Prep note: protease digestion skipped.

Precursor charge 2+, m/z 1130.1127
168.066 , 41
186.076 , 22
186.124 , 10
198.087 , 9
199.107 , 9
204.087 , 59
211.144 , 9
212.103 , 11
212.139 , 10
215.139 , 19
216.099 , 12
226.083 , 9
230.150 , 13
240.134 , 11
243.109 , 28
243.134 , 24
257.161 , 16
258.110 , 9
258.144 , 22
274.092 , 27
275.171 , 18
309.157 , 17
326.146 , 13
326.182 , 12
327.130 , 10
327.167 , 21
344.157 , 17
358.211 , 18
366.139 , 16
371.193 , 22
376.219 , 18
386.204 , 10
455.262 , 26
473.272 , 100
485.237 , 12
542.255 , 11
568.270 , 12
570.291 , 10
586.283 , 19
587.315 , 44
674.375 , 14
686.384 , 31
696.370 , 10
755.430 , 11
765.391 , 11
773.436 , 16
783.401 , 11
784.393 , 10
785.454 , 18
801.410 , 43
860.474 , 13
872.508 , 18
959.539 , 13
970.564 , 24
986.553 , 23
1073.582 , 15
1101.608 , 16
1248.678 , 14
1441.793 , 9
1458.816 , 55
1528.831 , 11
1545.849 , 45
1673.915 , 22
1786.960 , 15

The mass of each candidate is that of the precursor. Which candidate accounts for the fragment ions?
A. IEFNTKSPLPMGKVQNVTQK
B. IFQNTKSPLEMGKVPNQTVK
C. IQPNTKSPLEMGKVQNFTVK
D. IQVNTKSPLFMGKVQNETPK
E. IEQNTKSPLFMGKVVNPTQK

E

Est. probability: 99%
Peak annotations: 275.171 = y2+; 376.219 = y3+; 473.272 = y4+; 587.315 = y5+; 686.384 = y6+; 785.454 = y7+; 970.564 = y9+; 1101.608 = y10+; 1248.678 = y11+; 1458.816 = y13+; 1545.849 = y14+; 243.134 = b2+; 371.193 = b3+; 485.237 = b4+; 586.283 = b5+; 801.410 = b7+; 1786.960 = b16+; 257.161 = y2-H2O+; 258.144 = y2-NH3+; 358.211 = y3-H2O+; 455.262 = y4-H2O+; 570.291 = y5-NH3+; 1441.793 = y13-NH3+; 1528.831 = y14-NH3+; 568.270 = b5-H2O+; 696.370 = b6-H2O+; 783.401 = b7-H2O+; 215.139 = a2+; 186.124 = int. GK; 198.087 = int. NT-H2O; 199.107 = int. PT; 211.144 = int. PL; 212.103 = int. NP; 212.139 = int. TK-H2O; 216.099 = int. NT; 230.150 = int. TK; 243.109 = int. QN; 258.110 = int. EQ; 309.157 = int. PTQ-H2O; 326.146 = int. QNT-H2O; 327.167 = int. PTQ; 344.157 = int. QNT